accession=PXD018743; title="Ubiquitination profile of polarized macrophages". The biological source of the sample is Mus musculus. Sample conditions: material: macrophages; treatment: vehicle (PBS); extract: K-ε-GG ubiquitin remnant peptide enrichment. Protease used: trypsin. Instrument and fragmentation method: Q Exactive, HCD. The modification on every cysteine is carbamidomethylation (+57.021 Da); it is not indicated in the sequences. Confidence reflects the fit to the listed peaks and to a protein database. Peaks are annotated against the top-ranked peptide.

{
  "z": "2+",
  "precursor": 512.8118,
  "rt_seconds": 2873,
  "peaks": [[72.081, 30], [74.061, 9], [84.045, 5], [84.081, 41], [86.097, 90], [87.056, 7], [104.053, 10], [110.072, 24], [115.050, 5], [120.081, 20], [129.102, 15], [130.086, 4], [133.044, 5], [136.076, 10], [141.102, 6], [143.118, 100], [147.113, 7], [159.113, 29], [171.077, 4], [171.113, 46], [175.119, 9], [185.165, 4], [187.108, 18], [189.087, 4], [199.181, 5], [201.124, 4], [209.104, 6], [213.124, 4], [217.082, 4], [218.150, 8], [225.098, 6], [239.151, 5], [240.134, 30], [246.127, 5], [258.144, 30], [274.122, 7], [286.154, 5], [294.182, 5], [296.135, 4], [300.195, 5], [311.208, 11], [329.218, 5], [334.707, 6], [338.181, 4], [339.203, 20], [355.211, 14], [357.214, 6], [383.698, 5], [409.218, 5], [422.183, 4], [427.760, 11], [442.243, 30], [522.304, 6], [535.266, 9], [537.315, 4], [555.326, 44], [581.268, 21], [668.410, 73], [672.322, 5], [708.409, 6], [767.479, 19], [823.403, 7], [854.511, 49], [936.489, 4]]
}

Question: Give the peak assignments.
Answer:
imm(V)	72.081
imm(K-NH3)	84.081
imm(L/I)	86.097
imm(H)	110.072
y1-H2O	129.102
y1-NH3	130.086
a2	143.118
y1	147.113
SV-CO internal	159.113
b2	171.113
SV internal	187.108
y2-NH3	201.124
HA internal	209.104
y2	218.150
SH internal	225.098
b3-H2O	240.134
b3	258.144
SHA internal	296.135
LSV internal	300.195
a4	329.218
y6 2+	334.707
y3-NH3	338.181
b4-H2O	339.203
y3	355.211
b4	357.214
LSHA internal	409.218
y8 2+	427.760
y4	442.243
y5-H2O	537.315
y5	555.326
y6	668.410
y7	767.479
y8	854.511

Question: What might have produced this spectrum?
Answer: GLSVLLSHAK
Confidence in the match: 99%
Also possible: none